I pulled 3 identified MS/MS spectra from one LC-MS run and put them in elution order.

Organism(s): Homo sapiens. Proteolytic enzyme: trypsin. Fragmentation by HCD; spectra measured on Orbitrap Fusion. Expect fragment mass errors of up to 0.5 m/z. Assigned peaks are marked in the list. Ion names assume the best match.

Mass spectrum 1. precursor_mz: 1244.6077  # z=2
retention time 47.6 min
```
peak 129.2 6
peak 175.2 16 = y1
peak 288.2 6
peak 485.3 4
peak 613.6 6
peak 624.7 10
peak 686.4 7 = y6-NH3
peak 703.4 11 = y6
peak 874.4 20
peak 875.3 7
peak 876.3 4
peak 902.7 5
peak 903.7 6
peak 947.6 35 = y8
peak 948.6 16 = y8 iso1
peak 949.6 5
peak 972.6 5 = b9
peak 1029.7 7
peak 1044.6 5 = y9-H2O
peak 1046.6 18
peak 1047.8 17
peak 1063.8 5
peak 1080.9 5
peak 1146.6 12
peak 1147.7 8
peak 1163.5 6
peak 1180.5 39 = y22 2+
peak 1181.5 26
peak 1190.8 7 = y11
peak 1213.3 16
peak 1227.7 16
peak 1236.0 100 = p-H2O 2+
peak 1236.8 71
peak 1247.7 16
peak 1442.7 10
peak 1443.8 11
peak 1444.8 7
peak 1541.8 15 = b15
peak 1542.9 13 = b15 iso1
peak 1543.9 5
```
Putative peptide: EIRESTGAQVQVAGDMLPNSTER - good

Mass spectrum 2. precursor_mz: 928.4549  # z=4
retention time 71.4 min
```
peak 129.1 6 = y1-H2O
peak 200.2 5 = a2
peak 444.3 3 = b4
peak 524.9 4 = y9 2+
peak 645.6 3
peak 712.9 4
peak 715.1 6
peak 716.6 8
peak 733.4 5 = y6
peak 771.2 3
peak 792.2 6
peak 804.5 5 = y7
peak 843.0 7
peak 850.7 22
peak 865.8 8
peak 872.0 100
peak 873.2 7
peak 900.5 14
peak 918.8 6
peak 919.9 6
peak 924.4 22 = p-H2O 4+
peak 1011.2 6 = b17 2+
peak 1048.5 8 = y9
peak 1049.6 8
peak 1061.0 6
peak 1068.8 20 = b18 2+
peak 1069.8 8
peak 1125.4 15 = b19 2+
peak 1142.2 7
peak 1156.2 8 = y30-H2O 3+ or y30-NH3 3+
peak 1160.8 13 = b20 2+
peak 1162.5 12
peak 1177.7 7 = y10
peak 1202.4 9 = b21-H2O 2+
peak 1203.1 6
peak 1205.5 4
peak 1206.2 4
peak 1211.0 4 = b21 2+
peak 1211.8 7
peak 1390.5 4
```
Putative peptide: NISEIRELENIEEHQSVDIATLEDEAQENKSK - good

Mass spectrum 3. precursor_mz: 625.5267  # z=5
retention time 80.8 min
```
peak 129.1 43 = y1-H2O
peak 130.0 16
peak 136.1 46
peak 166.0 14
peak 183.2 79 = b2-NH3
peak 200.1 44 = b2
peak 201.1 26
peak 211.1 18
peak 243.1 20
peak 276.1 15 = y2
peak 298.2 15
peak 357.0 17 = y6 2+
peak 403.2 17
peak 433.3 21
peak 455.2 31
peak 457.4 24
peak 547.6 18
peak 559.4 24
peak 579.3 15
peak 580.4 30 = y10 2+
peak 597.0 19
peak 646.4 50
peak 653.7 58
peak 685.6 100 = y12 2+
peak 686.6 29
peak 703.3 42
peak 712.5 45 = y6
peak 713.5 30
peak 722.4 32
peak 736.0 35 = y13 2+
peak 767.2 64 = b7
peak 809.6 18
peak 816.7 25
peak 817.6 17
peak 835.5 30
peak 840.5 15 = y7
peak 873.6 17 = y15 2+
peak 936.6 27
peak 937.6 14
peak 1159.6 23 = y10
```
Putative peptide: AQPLEDLAGLKELFQTPICTDKPTTHEK - good